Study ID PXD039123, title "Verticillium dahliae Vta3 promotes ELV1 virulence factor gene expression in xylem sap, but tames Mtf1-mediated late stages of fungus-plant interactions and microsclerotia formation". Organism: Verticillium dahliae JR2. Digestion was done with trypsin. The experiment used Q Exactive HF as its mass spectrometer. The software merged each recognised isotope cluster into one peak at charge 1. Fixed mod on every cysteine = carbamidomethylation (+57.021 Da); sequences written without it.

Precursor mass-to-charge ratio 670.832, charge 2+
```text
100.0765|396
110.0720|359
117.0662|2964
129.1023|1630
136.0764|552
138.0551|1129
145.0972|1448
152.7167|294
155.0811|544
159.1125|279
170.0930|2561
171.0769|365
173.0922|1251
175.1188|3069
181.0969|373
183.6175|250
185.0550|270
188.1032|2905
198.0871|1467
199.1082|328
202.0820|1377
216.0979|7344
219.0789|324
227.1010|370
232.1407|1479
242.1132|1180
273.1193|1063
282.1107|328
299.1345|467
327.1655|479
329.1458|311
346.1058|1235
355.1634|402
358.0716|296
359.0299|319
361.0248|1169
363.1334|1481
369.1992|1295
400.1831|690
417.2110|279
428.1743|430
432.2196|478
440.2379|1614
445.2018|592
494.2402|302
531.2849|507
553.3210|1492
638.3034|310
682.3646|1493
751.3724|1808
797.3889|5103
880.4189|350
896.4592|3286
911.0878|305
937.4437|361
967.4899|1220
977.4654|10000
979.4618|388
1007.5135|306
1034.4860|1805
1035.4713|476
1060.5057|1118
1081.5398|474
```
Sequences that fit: {"ATSNAVDELAHGR": "very strong"}
Formula: C54H89N19O21 | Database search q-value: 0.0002
Marked peaks: 175.1188 = y1, 232.1407 = y2, 369.1992 = y3, 440.2379 = y4, 553.3210 = y5, 682.3646 = y6, 797.3889 = y7, 896.4592 = y8, 967.4899 = y9, 1081.5398 = y10, 173.0922 = b2, 445.2018 = b5, 155.0811 = b2-H2O, 242.1132 = b3-H2O, 428.1743 = b5-NH3, 145.0972 = a2, 417.2110 = a5, 273.1193 = internal SNA, 400.1831 = internal NAVD, 110.0720 = imm(H)